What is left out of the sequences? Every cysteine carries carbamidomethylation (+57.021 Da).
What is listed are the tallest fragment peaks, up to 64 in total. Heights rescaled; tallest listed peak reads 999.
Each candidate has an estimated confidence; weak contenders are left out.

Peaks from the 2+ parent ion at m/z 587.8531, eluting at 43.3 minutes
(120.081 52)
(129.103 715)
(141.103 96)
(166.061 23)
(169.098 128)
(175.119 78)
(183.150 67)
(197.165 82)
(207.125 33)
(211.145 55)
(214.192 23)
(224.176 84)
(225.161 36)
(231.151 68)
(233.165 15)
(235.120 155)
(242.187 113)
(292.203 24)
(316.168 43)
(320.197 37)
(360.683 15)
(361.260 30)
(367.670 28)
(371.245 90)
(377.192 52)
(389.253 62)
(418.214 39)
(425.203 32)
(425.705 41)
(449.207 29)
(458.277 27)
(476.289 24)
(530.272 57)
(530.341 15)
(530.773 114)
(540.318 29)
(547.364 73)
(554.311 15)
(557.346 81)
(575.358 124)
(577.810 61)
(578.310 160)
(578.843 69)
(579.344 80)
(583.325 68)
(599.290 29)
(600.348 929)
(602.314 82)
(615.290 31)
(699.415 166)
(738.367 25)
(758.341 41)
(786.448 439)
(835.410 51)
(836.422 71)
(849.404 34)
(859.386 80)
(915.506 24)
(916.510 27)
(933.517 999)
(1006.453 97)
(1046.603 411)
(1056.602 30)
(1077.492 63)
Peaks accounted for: 175.12: y1+; 600.35: y5+; 699.42: y6+; 786.45: y7+; 933.52: y8+; 1046.60: y9+; 242.19: b2+; 389.25: b3+; 476.29: b4+; 575.36: b5+; 583.33: y5-NH3+; 915.51: y8-H2O+; 224.18: b2-H2O+; 225.16: b2-NH3+; 371.25: b3-H2O+; 458.28: b4-H2O+; 557.35: b5-H2O+; 214.19: a2+; 361.26: a3+; 547.36: a5+; 578.84: precursor-H2O++; 579.34: precursor-NH3++; 120.08: imm. F; 916.51: y8-H2O+ M+1
Assignment: KLFSVPSQLR (very strong, 99%)
Modifications: none | Matched intensity: 59% | Backbone bonds with an ion: 6 of 9 | Protein match: Uncharacterized protein C19orf44 (C19orf44, Q9H6X5) | Position in protein: 250-259 | Taxon: Homo sapiens | Order taken from the database: P6-L9

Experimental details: The sample is from Homo sapiens. Digestion of the proteins employed trypsin. Fragmentation technique: HCD.